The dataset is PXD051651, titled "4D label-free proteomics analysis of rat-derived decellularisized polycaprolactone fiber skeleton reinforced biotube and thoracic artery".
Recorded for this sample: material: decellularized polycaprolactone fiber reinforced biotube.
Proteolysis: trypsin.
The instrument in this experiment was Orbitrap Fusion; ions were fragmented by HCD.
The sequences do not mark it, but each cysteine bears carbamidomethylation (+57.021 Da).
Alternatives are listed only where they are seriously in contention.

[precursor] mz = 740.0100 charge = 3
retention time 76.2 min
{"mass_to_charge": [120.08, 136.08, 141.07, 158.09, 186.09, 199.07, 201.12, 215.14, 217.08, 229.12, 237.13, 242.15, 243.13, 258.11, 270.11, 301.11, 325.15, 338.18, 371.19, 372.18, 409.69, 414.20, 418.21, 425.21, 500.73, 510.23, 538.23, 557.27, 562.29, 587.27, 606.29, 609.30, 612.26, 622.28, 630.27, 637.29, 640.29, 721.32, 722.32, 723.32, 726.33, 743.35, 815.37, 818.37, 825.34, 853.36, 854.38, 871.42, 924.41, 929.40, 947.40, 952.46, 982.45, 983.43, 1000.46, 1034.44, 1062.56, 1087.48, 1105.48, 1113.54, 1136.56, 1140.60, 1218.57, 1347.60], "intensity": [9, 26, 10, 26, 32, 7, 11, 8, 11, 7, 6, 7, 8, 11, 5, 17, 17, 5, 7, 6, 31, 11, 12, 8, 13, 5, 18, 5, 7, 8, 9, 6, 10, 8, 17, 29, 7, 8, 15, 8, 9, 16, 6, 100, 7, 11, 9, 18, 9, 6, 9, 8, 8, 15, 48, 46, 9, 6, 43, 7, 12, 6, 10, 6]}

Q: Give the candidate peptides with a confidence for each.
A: NADLSELQEIASEPDSTHVY
How sure: 0.99

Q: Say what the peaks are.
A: y3 (418.21) | y5 (606.29) | y6 (721.32) | y7 (818.37) | y7++ (409.69) | y8 (947.40) | y9 (1034.44) | y10 (1105.48) | y11 (1218.57) | y12 (1347.60) | b2 (186.09) | b3 (301.11) | b4 (414.20) | b6 (630.27) | b7 (743.35) | b8 (871.42) | b9 (1000.46) | b10 (1113.54) | y8-H2O (929.40) | y10-H2O (1087.48) | b6-H2O (612.26) | b7-NH3 (726.33) | b8-NH3 (854.38) | b9-H2O (982.45) | b9-NH3 (983.43) | a2 (158.09) | internal SE-H2O (199.07) | internal LS (201.12) | internal EL-CO (215.14) | internal SE (217.08) | internal DL (229.12) | internal HV (237.13) | internal LQ (242.15) | internal EL (243.13) | internal QE (258.11) | internal THV (338.18) | internal ELQ (371.19) | internal STHV (425.21) | internal PDSTH (538.23) | internal PDSTHV (637.29) | Imm-Y (136.08)

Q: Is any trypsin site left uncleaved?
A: No, none.

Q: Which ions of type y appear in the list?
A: y3, y5, y6, y7, y8, y9, y10, y11 and y12.

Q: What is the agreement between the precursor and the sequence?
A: The error is +0.4 ppm, given a calculated m/z of 740.0097.

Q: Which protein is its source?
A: Collagen alpha-1(XIV) chain (Col14a1, A6HRH1), residues 297 to 316 (shared; other genes: 1).